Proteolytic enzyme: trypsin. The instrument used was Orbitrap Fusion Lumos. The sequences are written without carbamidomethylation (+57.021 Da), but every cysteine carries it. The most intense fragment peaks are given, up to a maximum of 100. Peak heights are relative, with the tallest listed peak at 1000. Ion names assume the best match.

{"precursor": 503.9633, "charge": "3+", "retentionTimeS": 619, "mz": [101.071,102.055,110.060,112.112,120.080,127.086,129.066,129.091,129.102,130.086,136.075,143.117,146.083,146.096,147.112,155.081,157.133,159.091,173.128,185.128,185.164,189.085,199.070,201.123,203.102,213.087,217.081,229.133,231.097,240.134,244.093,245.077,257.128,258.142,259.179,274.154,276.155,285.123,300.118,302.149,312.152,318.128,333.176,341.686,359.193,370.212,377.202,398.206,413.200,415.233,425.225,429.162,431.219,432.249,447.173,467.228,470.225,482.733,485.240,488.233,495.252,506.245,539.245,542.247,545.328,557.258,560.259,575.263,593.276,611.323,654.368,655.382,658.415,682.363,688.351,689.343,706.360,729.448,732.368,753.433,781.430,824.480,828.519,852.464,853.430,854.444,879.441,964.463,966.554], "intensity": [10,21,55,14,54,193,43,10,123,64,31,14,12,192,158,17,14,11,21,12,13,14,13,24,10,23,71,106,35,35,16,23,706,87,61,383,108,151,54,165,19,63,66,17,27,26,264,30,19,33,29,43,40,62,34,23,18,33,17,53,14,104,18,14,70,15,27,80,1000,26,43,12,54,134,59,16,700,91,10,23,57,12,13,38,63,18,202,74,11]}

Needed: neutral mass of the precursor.
1508.868 Da, which is the difference m/z − 1.00728 multiplied by 3.

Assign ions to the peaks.
y(1) (147.112), y(2) (276.155), y(3) (333.176), y(4) (432.249), y(5) (545.328), y(6) (658.415), y(7) (729.448), y(8) (828.519), b(4) (425.225), b(6) (611.323), b(7) (682.363), b(7) 2+ (341.686), b(8) (781.430), b(9) (852.464), y(1)-H2O (129.102), y(1)-NH3 (130.086), y(2)-H2O (258.142), a(7) (654.368), a(8) (753.433), immonium E (102.055)

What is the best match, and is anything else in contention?
1. RPNGVSAVALLVGEK (prob. 99%)

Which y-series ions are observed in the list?
y1, y2, y3, y4, y5, y6, y7 and y8.

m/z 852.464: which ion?
The peak at m/z 852.464 is assigned to b(9), which represents the first 9 residues (RPNGVSAVA), charge 1+.

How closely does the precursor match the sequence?
Expected m/z 503.9631; deviation +0.4 ppm.

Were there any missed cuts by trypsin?
The peptide contains none.